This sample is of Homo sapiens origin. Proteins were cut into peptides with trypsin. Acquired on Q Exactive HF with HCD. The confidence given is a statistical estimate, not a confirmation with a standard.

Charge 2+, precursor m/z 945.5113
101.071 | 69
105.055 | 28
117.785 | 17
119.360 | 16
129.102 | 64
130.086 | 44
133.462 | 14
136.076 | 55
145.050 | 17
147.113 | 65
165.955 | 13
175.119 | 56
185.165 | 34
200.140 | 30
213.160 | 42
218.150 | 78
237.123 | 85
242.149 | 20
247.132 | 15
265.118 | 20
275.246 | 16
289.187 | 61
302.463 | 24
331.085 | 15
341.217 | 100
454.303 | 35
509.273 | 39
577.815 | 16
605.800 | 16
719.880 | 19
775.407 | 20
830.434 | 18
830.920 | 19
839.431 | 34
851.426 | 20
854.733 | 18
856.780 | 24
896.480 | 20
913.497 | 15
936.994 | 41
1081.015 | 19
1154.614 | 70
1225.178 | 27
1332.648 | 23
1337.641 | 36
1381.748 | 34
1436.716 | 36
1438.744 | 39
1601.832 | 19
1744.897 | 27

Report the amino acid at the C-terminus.
K, lysine.

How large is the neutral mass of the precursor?
By the relation M = (m/z − 1.00728) × 2, M is 1889.008 Da.

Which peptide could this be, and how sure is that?
  VLQIVTNRDDVQGYAAK, probability 99%

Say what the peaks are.
341.217 = b3, 218.150 = y2, 1154.614 = b10, 101.071 = Q immonium, 147.113 = y1, 129.102 = y1-H2O, 289.187 = y3, 136.076 = Y immonium, 130.086 = y1-NH3, 213.160 = b2, 936.994 = precursor-NH3++, 509.273 = y5, 1438.744 = b13, 1436.716 = y13, 1337.641 = y12, 454.303 = b4, 185.165 = a2, 1381.748 = b12, 839.431 = y15++, 200.140 = y2-H2O, 775.407 = y14++, 851.426 = y8, 242.149 = internal-LQ, 830.920 = y15-NH3++, 719.880 = b13++, 1601.832 = b14, 830.434 = y15-H2O++, 577.815 = b10++

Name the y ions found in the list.
y1, y2, y3, y5, y8, y12, y13, y14 and y15.